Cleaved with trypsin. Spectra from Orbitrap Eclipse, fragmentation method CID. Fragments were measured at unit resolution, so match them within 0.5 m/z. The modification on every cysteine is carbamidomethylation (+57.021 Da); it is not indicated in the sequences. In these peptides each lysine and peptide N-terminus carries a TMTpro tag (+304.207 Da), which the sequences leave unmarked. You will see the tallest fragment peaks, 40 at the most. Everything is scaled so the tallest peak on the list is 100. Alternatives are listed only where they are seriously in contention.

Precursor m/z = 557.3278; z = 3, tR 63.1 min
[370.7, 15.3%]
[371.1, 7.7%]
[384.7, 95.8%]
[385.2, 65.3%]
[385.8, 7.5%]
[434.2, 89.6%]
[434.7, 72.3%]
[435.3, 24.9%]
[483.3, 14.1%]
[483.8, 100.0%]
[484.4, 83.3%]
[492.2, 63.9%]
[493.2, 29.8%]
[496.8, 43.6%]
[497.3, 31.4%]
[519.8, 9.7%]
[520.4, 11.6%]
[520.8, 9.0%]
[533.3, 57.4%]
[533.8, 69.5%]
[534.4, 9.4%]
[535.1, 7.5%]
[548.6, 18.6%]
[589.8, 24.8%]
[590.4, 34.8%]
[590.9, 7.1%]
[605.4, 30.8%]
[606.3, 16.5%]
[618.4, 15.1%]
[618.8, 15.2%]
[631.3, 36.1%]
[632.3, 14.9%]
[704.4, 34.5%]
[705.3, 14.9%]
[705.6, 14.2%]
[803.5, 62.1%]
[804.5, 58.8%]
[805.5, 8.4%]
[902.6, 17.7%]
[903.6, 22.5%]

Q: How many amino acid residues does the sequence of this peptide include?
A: It has 13 residues.

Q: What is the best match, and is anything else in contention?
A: APSAHVVVLGYPR
Confidence in the match: 99%
Other contenders: none in contention

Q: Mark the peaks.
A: y_3 435.3 | y_4 492.2 | y_5 605.4 | y_6 704.4 | y_7 803.5 | y_8 902.6 | y_9^2 520.4 | y_10^3 371.1 | b_4 631.3 | b_5^2 384.7 | b_6^2 434.2 | b_7^2 483.8 | b_8^2 533.8 | b_9^2 589.8 | b_10^2 618.8 | b_4+i 632.3 | y_6+i 705.3